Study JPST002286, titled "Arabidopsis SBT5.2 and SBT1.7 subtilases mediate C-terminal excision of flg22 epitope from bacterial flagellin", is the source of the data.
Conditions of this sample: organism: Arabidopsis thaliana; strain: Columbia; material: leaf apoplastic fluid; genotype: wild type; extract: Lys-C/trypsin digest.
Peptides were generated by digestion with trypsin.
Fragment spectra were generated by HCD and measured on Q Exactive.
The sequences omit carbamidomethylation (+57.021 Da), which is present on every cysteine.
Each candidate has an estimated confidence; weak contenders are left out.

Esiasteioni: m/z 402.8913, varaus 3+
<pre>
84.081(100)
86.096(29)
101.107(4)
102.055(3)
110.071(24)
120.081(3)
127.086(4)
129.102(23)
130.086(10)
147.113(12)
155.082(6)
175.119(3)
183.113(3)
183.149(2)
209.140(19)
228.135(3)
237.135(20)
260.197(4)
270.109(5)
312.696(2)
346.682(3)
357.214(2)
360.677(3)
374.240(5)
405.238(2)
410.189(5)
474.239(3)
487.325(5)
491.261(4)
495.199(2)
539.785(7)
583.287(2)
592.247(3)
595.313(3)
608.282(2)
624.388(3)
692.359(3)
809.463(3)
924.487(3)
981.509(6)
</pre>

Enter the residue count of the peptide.
12 amino acid residues.

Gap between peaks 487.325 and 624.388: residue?
The two peaks differ by 137.063; this matches histidine (H), residue mass 137.059.

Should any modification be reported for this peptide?
No modification to report.

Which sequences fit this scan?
{"KPGDGGAHINLK": "99%"}

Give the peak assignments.
84.081 imm(K-NH3) | 86.096 imm(L/I) | 101.107 a1 | 110.071 imm(H) | 129.102 y1-H2O | 130.086 y1-NH3 | 147.113 y1 | 260.197 y2 | 270.109 internal-PGD | 312.696 y5(2+) | 357.214 y3-NH3 | 360.677 b8(2+) | 374.240 y3 | 405.238 y8(2+) | 474.239 b10(2+) | 487.325 y4 | 491.261 y10(2+) | 539.785 y11(2+) | 583.287 b7 | 624.388 y5 | 809.463 y8 | 924.487 y9 | 981.509 y10

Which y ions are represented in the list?
y1, y2, y3, y4, y5, y8, y9, y10 and y11.

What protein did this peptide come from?
Small ubiquitin-related modifier 1 (SUMO1, P55852, Arabidopsis thaliana), residues 10 to 21 (shared; other genes: 1).

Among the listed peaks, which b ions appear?
b7, b8 and b10.